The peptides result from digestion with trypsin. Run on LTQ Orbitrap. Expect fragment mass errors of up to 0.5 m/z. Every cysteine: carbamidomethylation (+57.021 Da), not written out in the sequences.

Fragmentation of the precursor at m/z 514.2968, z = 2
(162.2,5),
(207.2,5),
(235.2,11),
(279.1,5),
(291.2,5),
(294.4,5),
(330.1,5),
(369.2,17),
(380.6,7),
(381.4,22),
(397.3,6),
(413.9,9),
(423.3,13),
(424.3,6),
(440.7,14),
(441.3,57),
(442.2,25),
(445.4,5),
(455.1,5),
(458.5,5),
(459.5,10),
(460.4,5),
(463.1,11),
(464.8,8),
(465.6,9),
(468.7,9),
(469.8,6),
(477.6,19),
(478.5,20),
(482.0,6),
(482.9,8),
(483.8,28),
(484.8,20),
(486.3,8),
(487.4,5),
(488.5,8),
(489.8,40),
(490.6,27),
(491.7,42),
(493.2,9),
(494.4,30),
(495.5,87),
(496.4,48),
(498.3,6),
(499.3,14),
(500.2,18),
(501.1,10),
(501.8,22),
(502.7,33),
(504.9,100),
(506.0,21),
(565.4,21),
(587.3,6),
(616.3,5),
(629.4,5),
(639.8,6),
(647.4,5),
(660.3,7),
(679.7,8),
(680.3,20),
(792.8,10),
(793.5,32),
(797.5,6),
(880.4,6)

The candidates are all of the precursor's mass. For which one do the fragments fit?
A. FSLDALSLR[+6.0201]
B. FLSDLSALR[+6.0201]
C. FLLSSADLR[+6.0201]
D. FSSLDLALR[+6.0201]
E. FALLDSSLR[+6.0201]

The peptide is FSLDALSLR[+6.0201] (A). In terms of matched b and y ions, the counts are 12 for A, 6 for B, 3 for C, 7 for D and 7 for E.

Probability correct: 99%
What each peak is: {"a2": 207.2, "b2": 235.2, "y2": 294.4, "b3-H2O": 330.1, "y3": 381.4, "y7(2+)": 397.3, "b4-H2O": 445.4, "b4": 463.1, "y4": 494.4, "parent-H2O(2+)": 504.9, "y5": 565.4, "b6-H2O": 629.4, "b6": 647.4, "y6": 680.3, "y7": 793.5}